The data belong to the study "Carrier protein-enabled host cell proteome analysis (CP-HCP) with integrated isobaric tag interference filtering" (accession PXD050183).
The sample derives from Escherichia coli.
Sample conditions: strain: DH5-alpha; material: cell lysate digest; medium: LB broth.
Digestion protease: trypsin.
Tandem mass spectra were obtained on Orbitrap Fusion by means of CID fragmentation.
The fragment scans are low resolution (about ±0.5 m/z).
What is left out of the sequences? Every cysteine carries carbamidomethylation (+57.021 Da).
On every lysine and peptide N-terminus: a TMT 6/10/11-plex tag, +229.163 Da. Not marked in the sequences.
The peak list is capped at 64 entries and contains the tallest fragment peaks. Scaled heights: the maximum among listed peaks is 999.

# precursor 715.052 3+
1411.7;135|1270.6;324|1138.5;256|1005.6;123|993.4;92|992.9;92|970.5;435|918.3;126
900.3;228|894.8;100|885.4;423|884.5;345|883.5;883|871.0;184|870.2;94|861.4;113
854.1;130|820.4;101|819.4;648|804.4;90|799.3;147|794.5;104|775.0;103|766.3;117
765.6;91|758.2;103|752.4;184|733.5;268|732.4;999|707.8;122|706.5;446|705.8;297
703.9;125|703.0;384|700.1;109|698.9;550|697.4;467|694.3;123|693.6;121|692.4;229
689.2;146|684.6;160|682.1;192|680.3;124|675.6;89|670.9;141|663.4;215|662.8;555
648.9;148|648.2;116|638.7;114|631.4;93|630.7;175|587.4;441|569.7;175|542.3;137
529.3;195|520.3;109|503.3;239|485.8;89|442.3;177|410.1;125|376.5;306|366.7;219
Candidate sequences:
* SPQPLMSPAWSPDGSK | 0.99
Elemental formula: C90[13C]8H153N21[15N]2O28S | Theoretical neutral mass: 2142.1185 Da | Explained intensity: 49% | Bond coverage: 9 of 15 | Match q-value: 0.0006 | Source protein: Tol-Pal system protein TolB (tolB, P0A857) | Residues: 198-213 | Species: Escherichia coli | Stretches of unproven order: S1-Q3, P4-L5, P8-A9, P12-D13, G14-S15
Identified fragments: 376.5 (y1), 520.3 (y3), 732.4 (y5), 366.7 (y5(2+)), 819.4 (y6), 1005.6 (y7), 587.4 (y9(2+)), 630.7 (y10(2+)), 542.3 (b3), 752.4 (b5), 883.5 (b6), 970.5 (b7), 1138.5 (b9), 662.8 (b10(2+)), 1411.7 (b11), 706.5 (b11(2+)), 697.4 (b11-18(2+)), 503.3 (y3-17 or y7(2+)), 733.5 (y5+i), 820.4 (y6+i)